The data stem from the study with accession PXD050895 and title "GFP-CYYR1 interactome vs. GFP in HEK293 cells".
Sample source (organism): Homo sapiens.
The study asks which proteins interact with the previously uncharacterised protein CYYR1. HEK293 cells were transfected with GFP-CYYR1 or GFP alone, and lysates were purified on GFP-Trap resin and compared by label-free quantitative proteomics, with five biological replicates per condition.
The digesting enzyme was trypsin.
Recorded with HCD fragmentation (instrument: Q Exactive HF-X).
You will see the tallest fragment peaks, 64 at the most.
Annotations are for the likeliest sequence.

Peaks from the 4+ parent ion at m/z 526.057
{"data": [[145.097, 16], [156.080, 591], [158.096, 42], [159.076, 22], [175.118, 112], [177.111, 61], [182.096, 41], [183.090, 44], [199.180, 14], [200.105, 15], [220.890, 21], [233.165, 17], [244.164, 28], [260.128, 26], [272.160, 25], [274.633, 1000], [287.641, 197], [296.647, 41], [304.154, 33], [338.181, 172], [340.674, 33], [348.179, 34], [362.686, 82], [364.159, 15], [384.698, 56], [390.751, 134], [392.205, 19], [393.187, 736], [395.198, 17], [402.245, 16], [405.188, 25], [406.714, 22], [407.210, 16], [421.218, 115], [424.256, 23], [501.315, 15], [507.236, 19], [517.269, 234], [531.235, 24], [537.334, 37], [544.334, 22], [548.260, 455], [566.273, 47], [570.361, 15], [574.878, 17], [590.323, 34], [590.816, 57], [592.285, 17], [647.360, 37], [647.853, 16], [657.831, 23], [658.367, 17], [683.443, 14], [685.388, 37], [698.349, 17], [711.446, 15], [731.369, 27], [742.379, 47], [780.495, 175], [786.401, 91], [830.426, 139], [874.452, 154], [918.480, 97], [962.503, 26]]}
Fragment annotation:
175.118 → y1 +R
402.245 → y3 +LN
501.315 → y4 +V
711.446 → y6 +PL
590.816 → b10^2+
647.360 → b11^2+ +L
Proposed peptide: RFVLVGDHQQLPPLVLNR
Certainty: 90%
Calculated monoisotopic mass: 2100.1956 Da
Explained intensity: 4%
Backbone bonds with an ion: 6 of 17
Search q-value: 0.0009
Neutral mass: 2100.199 Da